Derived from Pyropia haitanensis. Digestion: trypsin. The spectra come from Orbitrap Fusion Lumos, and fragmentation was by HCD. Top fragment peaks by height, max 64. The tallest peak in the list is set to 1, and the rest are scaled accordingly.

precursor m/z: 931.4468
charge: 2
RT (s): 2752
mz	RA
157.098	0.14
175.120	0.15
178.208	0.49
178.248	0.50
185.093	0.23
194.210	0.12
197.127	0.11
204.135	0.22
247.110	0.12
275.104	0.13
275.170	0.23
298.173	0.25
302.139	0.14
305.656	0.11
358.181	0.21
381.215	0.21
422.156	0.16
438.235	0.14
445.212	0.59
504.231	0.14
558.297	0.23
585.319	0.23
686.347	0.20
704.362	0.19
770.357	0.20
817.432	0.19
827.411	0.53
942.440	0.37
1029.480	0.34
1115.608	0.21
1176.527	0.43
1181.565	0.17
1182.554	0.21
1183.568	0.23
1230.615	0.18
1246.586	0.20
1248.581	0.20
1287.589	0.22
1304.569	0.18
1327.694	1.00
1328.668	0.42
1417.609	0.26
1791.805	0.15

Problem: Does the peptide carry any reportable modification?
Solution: Yes, list oxidation on M4 and deamidation on N9.

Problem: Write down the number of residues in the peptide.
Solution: It contains 18 residues.

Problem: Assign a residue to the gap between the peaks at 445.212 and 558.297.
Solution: The gap is 113.085, which matches leucine or isoleucine (L/I), residue mass 113.084.

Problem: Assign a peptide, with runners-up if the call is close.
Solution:
1) SPIM[+15.9949]IQFSN[+0.9840]GGGAFYAGK (high)

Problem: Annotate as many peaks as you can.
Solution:
157.098,a2
185.093,b2
204.135,y2
275.170,y3
298.173,b3
358.181,internal PIM[+15.9949]
381.215,b4-CH4SO
438.235,y4
445.212,b4
558.297,b5
686.347,b6
827.411,y9
942.440,y10
1029.480,y11
1176.527,y12
1287.589,y13-NH3
1304.569,y13